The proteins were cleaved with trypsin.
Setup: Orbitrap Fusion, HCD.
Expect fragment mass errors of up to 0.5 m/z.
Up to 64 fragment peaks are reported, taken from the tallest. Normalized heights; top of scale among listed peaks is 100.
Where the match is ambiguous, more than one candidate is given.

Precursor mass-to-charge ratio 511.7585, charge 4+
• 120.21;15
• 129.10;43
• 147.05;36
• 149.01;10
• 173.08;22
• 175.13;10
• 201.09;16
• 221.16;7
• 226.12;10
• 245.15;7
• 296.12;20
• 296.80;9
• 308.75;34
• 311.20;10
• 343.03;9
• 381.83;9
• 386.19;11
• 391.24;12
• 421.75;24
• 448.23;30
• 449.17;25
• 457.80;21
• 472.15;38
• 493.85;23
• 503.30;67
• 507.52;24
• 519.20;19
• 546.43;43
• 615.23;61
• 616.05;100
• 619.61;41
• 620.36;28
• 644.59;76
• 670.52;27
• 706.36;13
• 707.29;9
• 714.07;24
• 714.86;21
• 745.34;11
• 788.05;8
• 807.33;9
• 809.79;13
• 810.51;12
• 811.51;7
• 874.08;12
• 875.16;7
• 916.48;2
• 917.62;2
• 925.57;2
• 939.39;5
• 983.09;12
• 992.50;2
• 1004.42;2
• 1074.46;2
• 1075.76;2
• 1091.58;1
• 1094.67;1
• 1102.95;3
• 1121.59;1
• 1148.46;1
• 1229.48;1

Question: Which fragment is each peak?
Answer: {"175.13": "y1", "448.23": "y3", "519.20": "y4", "308.75": "y5²⁺", "745.34": "y12²⁺", "809.79": "y13²⁺", "874.08": "y14²⁺", "615.23": "y15³⁺", "644.59": "y16³⁺", "201.09": "b2", "173.08": "a2", "343.03": "b6²⁺ or y2-H2O", "616.05": "y5 or y10²⁺", "507.52": "p-H2O⁴⁺"}

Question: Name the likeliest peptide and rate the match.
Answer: ISPKEEERKDESPASWR
Confidence: almost certain, 99%
Could also be: none in contention